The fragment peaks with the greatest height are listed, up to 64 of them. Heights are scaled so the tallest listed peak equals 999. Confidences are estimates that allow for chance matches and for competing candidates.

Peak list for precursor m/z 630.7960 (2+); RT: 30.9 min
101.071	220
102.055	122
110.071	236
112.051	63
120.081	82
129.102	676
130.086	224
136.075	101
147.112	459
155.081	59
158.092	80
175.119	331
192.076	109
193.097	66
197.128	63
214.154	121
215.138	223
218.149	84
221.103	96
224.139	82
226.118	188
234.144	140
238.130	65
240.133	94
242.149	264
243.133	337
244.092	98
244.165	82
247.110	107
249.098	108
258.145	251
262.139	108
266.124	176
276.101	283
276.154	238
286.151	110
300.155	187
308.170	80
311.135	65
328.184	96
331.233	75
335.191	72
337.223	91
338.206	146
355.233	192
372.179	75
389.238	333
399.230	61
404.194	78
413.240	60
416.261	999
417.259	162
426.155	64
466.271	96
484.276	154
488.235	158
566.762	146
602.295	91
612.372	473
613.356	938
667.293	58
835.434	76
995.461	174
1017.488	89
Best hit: [+57.0215]-AHC[+57.0215]IQQMTSK - good
Chemical formula: C50H85N17O17S2; Mass error: +1.9 ppm; Explained intensity: 24%; Order taken from the database: I4-Q5, Q6-M7
Explained peaks: y(1) +K at 147.11 | y(2) +S at 234.14 | y(3) +T at 335.19 | y(7) at 835.43 | y(8) +C[+57.0215] at 995.46 | y(9)^2 +H at 566.76 | b(2) +[+57.0215]-AH at 266.12 | b(3) +C[+57.0215] at 426.16 | b(5) +IQ at 667.29 | y(1)-H2O at 129.10 | y(1)-NH3 at 130.09 | a(1) at 101.07 | a(2) at 238.13 | Imm-H at 110.07

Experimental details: The sample was obtained from Mus musculus. Cleavage enzyme: trypsin. Precursors were fragmented using HCD; instrument: Q Exactive Plus.